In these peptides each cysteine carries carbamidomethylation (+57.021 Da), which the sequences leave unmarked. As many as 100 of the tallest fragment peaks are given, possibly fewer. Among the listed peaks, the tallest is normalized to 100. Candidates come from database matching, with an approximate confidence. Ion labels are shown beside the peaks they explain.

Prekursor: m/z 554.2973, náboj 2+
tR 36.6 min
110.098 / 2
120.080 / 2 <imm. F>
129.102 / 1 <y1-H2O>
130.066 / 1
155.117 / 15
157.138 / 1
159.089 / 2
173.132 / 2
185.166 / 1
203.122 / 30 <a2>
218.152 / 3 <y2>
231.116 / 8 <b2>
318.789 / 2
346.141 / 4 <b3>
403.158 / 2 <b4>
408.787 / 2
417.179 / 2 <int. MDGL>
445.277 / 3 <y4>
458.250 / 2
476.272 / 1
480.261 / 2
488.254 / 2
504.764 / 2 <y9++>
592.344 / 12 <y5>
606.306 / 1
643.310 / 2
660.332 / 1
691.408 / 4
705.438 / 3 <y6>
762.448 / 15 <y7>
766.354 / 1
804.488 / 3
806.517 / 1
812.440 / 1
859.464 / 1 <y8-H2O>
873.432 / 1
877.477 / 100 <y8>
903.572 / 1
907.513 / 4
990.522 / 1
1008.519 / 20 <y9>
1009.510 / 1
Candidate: VMDGLFNLAK
Assignment confidence: 0.99
Chemical formula: C50H82N12O14S; Precursor mass error: +0.6 ppm; Cleavages seen: 7 of 9; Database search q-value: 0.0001; From protein: oligopeptidase A (CEY00_Acc00498, A0A2R6S133); Protein positions: 416-425; Measured neutral mass: 1106.580 Da

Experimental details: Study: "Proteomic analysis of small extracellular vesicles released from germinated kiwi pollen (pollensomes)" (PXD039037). Sample: Actinidia chinensis. Sample conditions: material: extracellular vesicles from pollen; treatment: germinated pollen; medium: germination medium (10% sucrose, boric acid, calcium nitrate). The sample was digested using trypsin. For these measurements the instrument was TripleTOF 6600.